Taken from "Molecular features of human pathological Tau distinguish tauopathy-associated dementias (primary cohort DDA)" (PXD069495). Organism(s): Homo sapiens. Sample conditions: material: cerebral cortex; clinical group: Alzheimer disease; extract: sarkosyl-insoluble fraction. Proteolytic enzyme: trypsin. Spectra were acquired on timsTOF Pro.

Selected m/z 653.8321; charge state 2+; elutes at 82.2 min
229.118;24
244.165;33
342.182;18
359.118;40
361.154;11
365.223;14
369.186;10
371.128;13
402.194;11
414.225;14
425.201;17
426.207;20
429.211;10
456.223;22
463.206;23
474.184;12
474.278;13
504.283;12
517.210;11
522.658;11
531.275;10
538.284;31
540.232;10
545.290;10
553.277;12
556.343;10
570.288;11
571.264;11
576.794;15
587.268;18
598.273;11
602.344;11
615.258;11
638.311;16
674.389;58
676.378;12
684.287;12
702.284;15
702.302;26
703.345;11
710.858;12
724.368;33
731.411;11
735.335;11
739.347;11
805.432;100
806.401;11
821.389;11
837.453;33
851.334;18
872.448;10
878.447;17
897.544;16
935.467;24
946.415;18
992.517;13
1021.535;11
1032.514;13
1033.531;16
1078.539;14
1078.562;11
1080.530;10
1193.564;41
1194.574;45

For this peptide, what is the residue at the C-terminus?
Lysine, i.e. K.

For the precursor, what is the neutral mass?
1305.650 Da, i.e. (m/z − 1.00728) × 2.

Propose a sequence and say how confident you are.
IDSWMSIMVPK
Probability: 99%

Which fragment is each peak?
y7 = 805.432; y6 = 674.389; y10 13C = 1194.574; y10 = 1193.564; y2 = 244.165; b2 = 229.118; internal-MSIM = 463.206; b8-H2O = 946.415; b6-H2O = 702.284; y9 = 1078.539; y4 = 474.278; b5-H2O = 615.258